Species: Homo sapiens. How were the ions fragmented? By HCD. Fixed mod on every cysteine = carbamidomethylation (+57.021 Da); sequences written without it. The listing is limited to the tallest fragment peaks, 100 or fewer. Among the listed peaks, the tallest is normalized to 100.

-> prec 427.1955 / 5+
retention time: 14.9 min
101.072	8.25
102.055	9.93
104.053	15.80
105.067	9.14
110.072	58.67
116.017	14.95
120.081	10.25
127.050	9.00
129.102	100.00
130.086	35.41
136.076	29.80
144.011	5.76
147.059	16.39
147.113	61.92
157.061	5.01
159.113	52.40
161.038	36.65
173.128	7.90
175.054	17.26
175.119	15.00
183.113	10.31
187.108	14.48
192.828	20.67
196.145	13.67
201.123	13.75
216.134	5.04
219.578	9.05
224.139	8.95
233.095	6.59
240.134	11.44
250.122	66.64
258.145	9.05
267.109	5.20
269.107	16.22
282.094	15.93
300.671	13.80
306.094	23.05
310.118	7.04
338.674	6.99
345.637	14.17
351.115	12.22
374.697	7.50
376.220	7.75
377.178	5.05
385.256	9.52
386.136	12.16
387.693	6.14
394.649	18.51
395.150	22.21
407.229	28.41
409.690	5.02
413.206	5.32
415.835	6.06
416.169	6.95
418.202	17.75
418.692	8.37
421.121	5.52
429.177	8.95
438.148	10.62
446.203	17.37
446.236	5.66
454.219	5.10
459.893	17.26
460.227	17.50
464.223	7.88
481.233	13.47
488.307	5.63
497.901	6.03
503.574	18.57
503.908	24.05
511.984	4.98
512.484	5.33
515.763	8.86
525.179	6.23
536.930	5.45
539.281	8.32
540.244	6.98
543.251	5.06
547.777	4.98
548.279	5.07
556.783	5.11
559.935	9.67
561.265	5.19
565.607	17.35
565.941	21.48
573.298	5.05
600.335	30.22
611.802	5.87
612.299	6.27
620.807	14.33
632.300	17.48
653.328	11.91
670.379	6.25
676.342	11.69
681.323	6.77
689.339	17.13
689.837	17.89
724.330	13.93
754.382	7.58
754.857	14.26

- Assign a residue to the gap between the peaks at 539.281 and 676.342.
  Spacing 137.061 -> histidine (H), residue mass 137.059.

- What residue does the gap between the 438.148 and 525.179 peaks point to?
  Here the gap is 87.031, a match for serine (S) with its residue mass of 87.032.

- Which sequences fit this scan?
  1) [Carbamyl]-FSCSVMHEALHNHYTQK (secure)

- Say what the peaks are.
  101.072: imm(Q)
102.055: imm(E)
104.053: imm(M)
110.072: imm(H)
120.081: imm(F)
129.102: y1-H2O
130.086: y1-NH3
136.076: imm(Y)
147.113: y1
250.122: a2
258.145: y2-NH3
338.674: y5 2+
376.220: y3
438.148: b3
459.893: y11 3+
460.227: y11 3+ M+1
464.223: y7 2+
503.574: y12 3+
503.908: y12 3+ M+1
525.179: b4
539.281: y4
547.777: y9-NH3 2+
548.279: y9-NH3 2+ M+1
565.607: y14 3+
565.941: y14 3+ M+1
611.802: y10-H2O 2+
612.299: y10-NH3 2+
620.807: y10 2+
676.342: y5
689.339: y11 2+
689.837: y11 2+ M+1
754.857: y12 2+

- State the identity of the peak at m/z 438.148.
  mz=438.148; ion=b3; description=the first 3 residues (FSC), charge 1+

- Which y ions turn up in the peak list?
  y1, y3, y4, y5, y7, y10, y11, y12 and y14.